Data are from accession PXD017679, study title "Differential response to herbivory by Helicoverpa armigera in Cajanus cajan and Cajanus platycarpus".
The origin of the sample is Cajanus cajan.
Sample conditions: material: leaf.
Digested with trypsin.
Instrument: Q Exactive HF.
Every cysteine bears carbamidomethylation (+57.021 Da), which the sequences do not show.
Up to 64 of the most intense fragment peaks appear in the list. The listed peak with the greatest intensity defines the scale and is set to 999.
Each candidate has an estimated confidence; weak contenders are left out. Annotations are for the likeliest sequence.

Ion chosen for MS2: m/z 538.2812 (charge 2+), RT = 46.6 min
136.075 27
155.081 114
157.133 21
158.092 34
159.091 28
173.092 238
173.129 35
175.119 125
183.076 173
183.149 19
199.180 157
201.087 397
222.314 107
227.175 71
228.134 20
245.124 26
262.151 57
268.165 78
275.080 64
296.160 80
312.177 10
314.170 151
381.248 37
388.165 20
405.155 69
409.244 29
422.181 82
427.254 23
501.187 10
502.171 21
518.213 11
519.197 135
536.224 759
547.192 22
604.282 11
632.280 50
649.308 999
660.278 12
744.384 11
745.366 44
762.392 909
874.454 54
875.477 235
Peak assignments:
mz,ion
649.308,y5
762.392,y6
536.224,y4
201.087,b2
173.092,a2
875.477,y7
183.076,b2-H2O
199.180,internal IL-CO
314.170,b3
519.197,y4-NH3
175.119,y1
422.181,y3
296.160,b3-H2O
227.175,internal IL
405.155,y3-NH3
275.080,internal NC
262.151,y2
632.280,y5-NH3
745.366,y6-NH3
158.092,y1-NH3
409.244,b4-H2O
245.124,y2-NH3
427.254,b4
228.134,internal IN
388.165,internal INC
518.213,y4-H2O
744.384,y6-H2O
Peptide candidates: {"EAILINCSR": "near certain"}
Elemental formula: C44H78N14O15S | Precursor mass error: -1.2 ppm | Backbone bonds with an ion: 7 of 8 | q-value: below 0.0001